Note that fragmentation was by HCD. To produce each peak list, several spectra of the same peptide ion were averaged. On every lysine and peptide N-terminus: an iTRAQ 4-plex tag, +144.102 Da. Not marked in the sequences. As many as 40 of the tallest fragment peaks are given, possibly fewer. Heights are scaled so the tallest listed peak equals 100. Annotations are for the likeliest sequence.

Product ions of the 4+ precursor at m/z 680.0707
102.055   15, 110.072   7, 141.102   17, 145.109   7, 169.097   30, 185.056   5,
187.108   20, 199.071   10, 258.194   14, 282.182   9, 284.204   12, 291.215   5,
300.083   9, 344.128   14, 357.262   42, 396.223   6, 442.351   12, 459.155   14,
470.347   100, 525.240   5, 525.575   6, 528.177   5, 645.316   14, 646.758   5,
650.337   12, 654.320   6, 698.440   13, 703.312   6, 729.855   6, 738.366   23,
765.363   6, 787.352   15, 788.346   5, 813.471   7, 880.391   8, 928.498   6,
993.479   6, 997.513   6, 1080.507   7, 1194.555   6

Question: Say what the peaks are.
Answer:
- y2, 187.108
- y12 2+, 703.312
- y14 2+, 787.352
- y14 3+, 525.240
- b1, 258.194
- b2, 357.262
- b3, 470.347
- b5, 698.440
- b6, 813.471
- b7, 928.498
- y2-H2O, 169.097
- y6-H3PO4, 650.337
- y7-H3PO4, 765.363
- y8-H3PO4, 880.391
- y9-H3PO4, 993.479
- y10-H3PO4, 1080.507
- y11-H3PO4, 1194.555
- y12-H3PO4 2+, 654.320
- y14-H3PO4 2+, 738.366
- b8-H2O, 997.513
- a3, 442.351
- PAL internal, 282.182
- PMD internal, 344.128
- PALN internal, 396.223
- PMDD internal, 459.155
- imm(E), 102.055
- imm(H), 110.072
- intact tag, 145.109
- y14 3+ isotope, 525.575

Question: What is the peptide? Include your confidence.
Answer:
1) LVLPMDDSEPALNSLDDTRHS(+79.97)PA (confidence 90%)
2) LVLPMDDSEPALNSLDDT(+79.97)RHSPA (confidence 5%)